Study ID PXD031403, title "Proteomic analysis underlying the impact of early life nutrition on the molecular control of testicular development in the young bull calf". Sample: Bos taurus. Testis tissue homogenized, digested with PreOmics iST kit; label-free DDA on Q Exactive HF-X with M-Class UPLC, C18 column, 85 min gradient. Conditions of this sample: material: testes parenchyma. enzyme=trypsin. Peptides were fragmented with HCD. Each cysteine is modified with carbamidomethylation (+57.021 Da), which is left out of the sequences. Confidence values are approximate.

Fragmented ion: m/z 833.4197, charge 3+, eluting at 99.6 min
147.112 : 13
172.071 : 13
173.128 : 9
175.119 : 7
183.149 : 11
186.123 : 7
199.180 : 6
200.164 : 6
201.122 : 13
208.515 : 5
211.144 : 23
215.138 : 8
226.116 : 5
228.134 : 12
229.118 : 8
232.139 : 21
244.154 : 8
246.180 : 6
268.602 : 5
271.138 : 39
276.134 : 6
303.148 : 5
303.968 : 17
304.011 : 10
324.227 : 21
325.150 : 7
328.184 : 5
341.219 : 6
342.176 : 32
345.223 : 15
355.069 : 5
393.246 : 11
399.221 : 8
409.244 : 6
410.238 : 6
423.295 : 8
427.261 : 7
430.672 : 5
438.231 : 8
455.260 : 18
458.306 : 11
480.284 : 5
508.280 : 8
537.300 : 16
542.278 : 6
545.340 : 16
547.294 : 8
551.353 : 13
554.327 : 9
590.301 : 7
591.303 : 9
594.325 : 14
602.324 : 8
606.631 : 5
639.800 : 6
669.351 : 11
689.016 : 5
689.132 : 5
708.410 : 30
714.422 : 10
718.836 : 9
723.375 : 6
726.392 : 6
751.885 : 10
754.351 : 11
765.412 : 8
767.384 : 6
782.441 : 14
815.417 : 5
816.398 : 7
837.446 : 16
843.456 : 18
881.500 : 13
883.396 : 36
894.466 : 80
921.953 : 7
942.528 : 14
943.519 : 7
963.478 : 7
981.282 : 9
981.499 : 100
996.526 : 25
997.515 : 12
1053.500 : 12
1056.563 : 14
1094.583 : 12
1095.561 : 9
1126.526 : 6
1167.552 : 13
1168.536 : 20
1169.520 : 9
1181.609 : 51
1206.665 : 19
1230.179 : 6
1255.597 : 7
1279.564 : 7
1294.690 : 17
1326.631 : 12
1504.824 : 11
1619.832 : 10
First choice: PLIVQYEVNFQNGIECGGAYVK (99%)
Mods: only the fixed ones | Chemical formula: C113H172N28O34S | Theoretical neutral mass: 2497.2311 Da | Precursor mass error: +2.4 ppm | Intensity explained: 21% | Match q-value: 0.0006 | Species: Bos taurus | Order taken from the database: P1-L2, F10-Q11, G13-I14
Marked peaks:
y8 883.396
b2 211.144
b3 324.227
b7 843.456
y5 537.300
b8 942.528
b9 1056.563
y6 594.325
b5 551.353
y1 147.112
y11 1167.552
y10 1053.500
y7 754.351
a2 183.149
b6 714.422
b4 423.295
y2 246.180
internal-IVQ 341.219
y12-NH3++ 639.800
y3 409.244
y4 480.284